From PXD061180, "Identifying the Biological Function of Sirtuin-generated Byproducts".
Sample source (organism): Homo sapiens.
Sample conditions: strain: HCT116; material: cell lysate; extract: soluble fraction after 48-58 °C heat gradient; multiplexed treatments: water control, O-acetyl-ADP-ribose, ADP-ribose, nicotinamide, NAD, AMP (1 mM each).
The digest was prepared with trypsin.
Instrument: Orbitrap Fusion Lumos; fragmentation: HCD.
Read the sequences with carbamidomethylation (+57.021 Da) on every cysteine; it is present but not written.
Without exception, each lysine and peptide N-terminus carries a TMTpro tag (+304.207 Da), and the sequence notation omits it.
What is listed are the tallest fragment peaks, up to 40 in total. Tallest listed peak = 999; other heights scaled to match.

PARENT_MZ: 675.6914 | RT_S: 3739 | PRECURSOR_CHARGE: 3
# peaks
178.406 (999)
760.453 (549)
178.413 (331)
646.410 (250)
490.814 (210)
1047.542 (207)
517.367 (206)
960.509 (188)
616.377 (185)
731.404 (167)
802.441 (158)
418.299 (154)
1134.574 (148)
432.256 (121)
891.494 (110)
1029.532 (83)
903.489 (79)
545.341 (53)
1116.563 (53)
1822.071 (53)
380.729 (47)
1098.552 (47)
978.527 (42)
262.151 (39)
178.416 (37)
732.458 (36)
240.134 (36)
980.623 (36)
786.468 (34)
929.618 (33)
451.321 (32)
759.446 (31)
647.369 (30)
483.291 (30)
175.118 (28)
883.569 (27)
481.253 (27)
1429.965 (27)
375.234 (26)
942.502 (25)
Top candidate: LVENMSSGTADALGLSR
Match probability: 99%
Modified residues: only the fixed ones
Explained intensity: 58%
Cleavages seen: 16 of 16
From protein: PRKCA-binding protein (PICK1, Q9NRD5)
Protein positions: 125-141
Protein's organism: Homo sapiens
Measured neutral mass: 2024.052 Da
Residues the ladder does not order: none
Ions assigned: 760.45 [b4]; 646.41 [b3]; 1047.54 [y11]; 517.37 [b2]; 960.51 [y10]; 616.38 [y6]; 731.40 [y7]; 802.44 [y8]; 418.30 [b1]; 1134.57 [y12]; 432.26 [y4]; 891.49 [b5]; 1029.53 [y11-H2O]; 903.49 [y9]; 545.34 [y5]; 1116.56 [y12-H2O]; 978.53 [b6]; 262.15 [y2]; 732.46 [a4]; 175.12 [y1]; 375.23 [y3]; 942.50 [y10-H2O]